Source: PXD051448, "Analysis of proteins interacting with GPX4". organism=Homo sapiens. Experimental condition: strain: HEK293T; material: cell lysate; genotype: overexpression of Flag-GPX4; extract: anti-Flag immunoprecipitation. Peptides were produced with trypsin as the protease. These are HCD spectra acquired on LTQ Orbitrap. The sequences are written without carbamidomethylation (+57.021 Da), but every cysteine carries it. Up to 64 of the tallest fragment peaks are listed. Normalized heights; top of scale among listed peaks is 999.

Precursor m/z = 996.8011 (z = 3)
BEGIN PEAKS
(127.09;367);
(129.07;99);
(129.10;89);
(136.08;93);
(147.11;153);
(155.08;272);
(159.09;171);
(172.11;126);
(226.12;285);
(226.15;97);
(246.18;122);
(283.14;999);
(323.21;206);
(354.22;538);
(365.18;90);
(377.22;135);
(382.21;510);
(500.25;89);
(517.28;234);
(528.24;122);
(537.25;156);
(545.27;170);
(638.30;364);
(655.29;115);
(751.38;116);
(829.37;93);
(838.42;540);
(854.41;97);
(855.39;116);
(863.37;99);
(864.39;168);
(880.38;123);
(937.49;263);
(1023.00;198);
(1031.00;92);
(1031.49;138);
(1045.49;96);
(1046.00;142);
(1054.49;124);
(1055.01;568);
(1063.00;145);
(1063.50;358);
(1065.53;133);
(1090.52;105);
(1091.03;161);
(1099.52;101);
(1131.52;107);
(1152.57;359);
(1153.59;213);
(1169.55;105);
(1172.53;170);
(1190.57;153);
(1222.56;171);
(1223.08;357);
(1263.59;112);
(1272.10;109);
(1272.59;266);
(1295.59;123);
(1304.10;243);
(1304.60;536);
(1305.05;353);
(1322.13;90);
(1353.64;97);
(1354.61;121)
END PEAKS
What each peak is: [(127.09, "a2"), (129.10, "y1-H2O"), (136.08, "Y immonium"), (147.11, "y1"), (155.08, "b2"), (226.12, "int(PQ)"), (226.15, "int(PK)"), (246.18, "y2"), (283.14, "b3"), (323.21, "int(PPK)"), (354.22, "a4"), (365.18, "b4-NH3"), (377.22, "y3"), (382.21, "b4"), (517.28, "a5"), (528.24, "b5-NH3"), (537.25, "y4"), (545.27, "b5"), (638.30, "y5"), (751.38, "y6"), (838.42, "y7"), (863.37, "b8-NH3"), (880.38, "b8"), (937.49, "y8"), (1046.00, "y18-H2O++"), (1055.01, "y18++"), (1065.53, "y9"), (1090.52, "y19++"), (1152.57, "y10"), (1190.57, "y21-CH4SO++"), (1222.56, "y21++"), (1272.10, "y22-CH4SO++"), (1295.59, "y22-NH3++"), (1304.10, "y22++"), (1304.60, "y22++ iso1"), (1353.64, "y23++")]
Call: GPQVYTM(diox)APPKEEM(ox)TQSQVSITCMVK, probability 80%; alternatively GPQVYTM(diox)AP(ox)PKEEMTQSQVSITCMVK, probability 5%; alternatively GPQVYTM(diox)APP(ox)KEEMTQSQVSITCMVK, probability 5%